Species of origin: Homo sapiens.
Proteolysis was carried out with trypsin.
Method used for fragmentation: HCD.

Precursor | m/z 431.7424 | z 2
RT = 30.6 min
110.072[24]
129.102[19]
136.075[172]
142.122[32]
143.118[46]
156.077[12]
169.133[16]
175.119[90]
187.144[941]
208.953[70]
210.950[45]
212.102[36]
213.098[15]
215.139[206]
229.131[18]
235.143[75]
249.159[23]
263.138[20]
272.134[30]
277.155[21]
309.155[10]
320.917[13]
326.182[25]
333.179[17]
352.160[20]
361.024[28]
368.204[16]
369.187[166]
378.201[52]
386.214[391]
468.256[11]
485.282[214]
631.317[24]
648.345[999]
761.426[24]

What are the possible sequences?
TLYVPNR (99%)

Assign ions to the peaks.
y5+ (648.345), a2+ (187.144), y3+ (386.214), y4+ (485.282), b2+ (215.139), imm. Y (136.075), y3-NH3+ (369.187), y1+ (175.119), internal YV-CO (235.143), b3+ (378.201), internal PN (212.102), y2-NH3+ (272.134), y6+ (761.426), y5-NH3+ (631.317), internal LY-CO (249.159), internal LY (277.155), internal YV (263.138), y3-H2O+ (368.204), y4-NH3+ (468.256)

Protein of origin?
DDB1- and CUL4-associated factor 4-like protein 2 (DCAF4L2, Q8NA75), residues 119 to 125.

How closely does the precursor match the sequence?
Compared with the calculated m/z (431.7427), the error amounts to -0.7 ppm.